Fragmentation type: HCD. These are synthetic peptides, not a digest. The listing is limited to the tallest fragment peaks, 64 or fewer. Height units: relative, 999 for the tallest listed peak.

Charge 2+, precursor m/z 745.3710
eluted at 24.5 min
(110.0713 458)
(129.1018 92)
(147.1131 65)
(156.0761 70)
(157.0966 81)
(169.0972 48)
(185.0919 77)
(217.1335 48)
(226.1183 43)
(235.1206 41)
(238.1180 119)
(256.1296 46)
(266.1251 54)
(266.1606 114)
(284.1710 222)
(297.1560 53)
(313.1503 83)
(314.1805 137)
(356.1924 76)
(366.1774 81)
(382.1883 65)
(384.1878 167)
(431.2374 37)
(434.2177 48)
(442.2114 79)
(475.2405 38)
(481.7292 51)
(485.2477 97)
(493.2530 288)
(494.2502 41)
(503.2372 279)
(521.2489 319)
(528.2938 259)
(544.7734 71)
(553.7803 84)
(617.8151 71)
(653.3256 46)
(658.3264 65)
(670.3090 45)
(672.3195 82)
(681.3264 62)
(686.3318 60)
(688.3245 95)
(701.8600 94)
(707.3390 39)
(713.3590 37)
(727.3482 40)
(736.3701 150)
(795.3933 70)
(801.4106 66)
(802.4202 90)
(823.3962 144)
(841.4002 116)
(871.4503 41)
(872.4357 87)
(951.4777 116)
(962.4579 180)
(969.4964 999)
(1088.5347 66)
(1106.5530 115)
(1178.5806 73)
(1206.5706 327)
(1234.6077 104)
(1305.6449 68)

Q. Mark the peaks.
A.
mz,ion
110.0713,imm H
129.1018,y1-H2O
147.1131,y1
157.0966,a2
169.0972,int(PA)
185.0919,b2
226.1183,int(PAG)
235.1206,int(HP)
238.1180,b3-H2O
256.1296,b3
266.1251,int(GAH)
266.1606,y2-H2O
284.1710,y2
297.1560,int(PAGA)
313.1503,b4
356.1924,a5
366.1774,b5-H2O
382.1883,int(PFH)
384.1878,b5
431.2374,y3
434.2177,int(PAGAH)
442.2114,int(PALC(cam))
481.7292,b10++
485.2477,y8++
493.2530,a6
503.2372,b6-H2O
521.2489,b6
528.2938,y4
553.7803,y9++
617.8151,y11++
653.3256,y12++
672.3195,b13++
686.3318,int(PALC(cam)PF)
688.3245,y5
701.8600,y13++
736.3701,prec-H2O++
801.4106,y6
802.4202,b9
872.4357,y7
962.4579,b10
969.4964,y8
1106.5530,y9
1178.5806,a12
1206.5706,b12
1234.6077,y11
1305.6449,y12

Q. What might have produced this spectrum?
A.
  SPAGAHPALC(cam)PFHK [99%]

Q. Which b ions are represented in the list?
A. b2, b3, b4, b5, b6, b9, b10, b12 and b13.

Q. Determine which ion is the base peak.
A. That peak, m/z 969.4964, is y8: the last 8 residues (PALCPFHK), charge 1+.

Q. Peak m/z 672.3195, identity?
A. The ion observed at m/z 672.3195 is b13++. It represents the first 13 residues (SPAGAHPALCPFH), charge 2+.

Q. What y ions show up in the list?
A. y1, y2, y3, y4, y5, y6, y7, y8, y9, y11, y12 and y13.